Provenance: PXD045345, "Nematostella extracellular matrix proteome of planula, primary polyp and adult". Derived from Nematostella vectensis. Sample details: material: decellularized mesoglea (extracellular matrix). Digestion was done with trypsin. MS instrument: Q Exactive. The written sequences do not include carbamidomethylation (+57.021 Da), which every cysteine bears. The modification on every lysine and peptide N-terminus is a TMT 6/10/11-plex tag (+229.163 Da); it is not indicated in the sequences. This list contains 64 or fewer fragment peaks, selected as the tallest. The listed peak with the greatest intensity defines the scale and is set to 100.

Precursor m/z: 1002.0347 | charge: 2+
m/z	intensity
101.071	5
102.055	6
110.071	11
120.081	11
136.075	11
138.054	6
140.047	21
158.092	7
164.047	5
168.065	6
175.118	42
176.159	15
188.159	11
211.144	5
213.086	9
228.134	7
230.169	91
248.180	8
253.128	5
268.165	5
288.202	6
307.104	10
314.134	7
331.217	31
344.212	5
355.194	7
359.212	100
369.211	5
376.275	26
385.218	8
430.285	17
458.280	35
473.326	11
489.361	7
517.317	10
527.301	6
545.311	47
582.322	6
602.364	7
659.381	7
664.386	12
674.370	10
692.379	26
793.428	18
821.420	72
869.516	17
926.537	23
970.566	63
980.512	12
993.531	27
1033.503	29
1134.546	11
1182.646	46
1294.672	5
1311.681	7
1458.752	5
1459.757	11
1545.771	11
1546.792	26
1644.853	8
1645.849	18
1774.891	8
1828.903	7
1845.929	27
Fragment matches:
102.055: imm(E)
120.081: imm(F)
158.092: y1-NH3
175.118: y1
211.144: int(PL)
213.086: int(PD)
228.134: int(LN)
230.169: cleaved tag
268.165: int(PLG)
288.202: y2
314.134: int(PDT)
331.217: a1
355.194: int(PLGS)
359.212: b1
369.211: int(TPLG)
385.218: y3-NH3
430.285: a2
458.280: b2
517.317: a3
527.301: b3-H2O
545.311: b3
582.322: int(PLGSLN)
602.364: y5
659.381: y6
664.386: a4
674.370: b4-H2O
692.379: b4
793.428: a5
821.420: b5
869.516: y8
970.566: y9
1033.503: b7
1134.546: b8
1182.646: y11
1311.681: y12
1458.752: y13
1545.771: y14
1644.853: y15
Assignment: EVSFEPDTPLGSLNIR
How sure: 0.99
Elemental formula: C86[13C]4H144N21[15N]O29; Calculated mass: 2002.0574 Da; Matched intensity: 71%; Cleavages seen: 11 of 15; Taxon: Nematostella vectensis; Precursor neutral mass: 2002.055 Da; Order taken from the database: P6-D7, P9-L10, S12-N14